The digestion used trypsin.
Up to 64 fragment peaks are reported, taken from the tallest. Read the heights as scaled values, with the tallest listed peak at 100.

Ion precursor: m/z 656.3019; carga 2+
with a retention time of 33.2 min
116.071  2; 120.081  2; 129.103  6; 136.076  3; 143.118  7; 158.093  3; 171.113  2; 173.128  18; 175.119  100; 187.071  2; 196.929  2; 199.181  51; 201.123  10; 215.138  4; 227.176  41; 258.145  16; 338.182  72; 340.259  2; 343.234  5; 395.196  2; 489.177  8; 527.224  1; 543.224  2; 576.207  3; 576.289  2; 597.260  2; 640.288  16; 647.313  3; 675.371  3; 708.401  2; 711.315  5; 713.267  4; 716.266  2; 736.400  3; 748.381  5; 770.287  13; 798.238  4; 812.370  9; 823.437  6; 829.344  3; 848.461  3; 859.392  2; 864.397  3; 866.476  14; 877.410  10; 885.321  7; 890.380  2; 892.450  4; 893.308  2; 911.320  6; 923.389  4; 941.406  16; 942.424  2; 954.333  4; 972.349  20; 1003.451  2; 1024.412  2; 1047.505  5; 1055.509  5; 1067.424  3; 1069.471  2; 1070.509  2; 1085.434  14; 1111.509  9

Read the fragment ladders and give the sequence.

Precursor m/z 656.3019 at 2+ works out to 1310.589 Da neutral mass.

y ladder, starting at 19.018 for water plus a proton, read from the C-terminus:
y1 175.119: +156.101 = R
y2 338.182: +163.063 = Y
y3 489.177: +150.995 = C(+47.98)
y4 576.207: +87.030 = S
y5 713.267: +137.060 = H
y6 770.287: +57.020 = G
y7 885.321: +115.034 = D
y8 972.349: +87.028 = S
y9 1085.434: +113.085 = L/I
From the last y ion up to MH+: 226.16 = tentatively L/I + L/I

With a proton (1.007) as the starting point, the b ladder from the N-terminus reads:
b2 227.176: +226.169 = tentatively L/I + L/I
b3 340.259: +113.083 = L/I
b(n) 736.400: +396.141 = a gap, left open
b(n) 823.437: +87.037 = S
MH+ less water exceeds the last b ion by 470.15, corresponding to a gap, left open

Reading, N- to C-terminus: <gap 226.169>LSDGHSC(triox)YR (unresolved stretches are given as masses). Each L may be isoleucine.

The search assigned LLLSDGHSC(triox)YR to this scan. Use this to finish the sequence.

226.169 Da is LL, whose residues add up to 226.168.
Peptide mass: 1310.593 Da (calculated).

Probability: 90%
Labelled peaks:
ion	m/z
Y immonium	136.076
y1-NH3	158.093
internal LS-CO	173.128
y1	175.119
a2	199.181
internal LS	201.123
b2	227.176
y2	338.182
b3	340.259
y3	489.177
y9++	543.224
y4	576.207
a7	708.401
y5	713.267
b7	736.400
y6	770.287
b8	823.437
y7	885.321
y8-H2O	954.333
y8	972.349
y9-H2O	1067.424
y9	1085.434